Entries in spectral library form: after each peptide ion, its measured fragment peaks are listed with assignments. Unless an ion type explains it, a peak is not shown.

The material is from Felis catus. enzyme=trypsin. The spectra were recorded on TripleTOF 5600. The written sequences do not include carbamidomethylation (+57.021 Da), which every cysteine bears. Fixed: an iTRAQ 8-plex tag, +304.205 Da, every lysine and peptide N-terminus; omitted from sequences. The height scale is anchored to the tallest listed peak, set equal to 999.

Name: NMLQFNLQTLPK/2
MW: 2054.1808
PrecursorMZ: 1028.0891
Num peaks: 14
419.255 180 b1
451.323 121 y1
522.295 60 a2
548.367 521 y2
550.294 226 b2
635.382 62 a3
663.377 186 b3
791.425 158 b4
890.557 54 y5
1052.543 77 b6
1165.631 157 b7
1293.671 117 b8
1394.725 63 b9
2055.186 999 precursor
Assignment confidence: near certain, 99%

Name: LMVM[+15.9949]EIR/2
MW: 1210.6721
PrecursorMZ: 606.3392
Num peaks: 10
158.092 107 y1-17
175.120 440 y1
288.203 554 y2
305.209 194 tag ion
418.290 329 b1
549.329 173 b2
620.408 148 a3
648.401 126 b3
794.381 120 y6
1211.672 999 precursor
Assignment confidence: near certain, 99%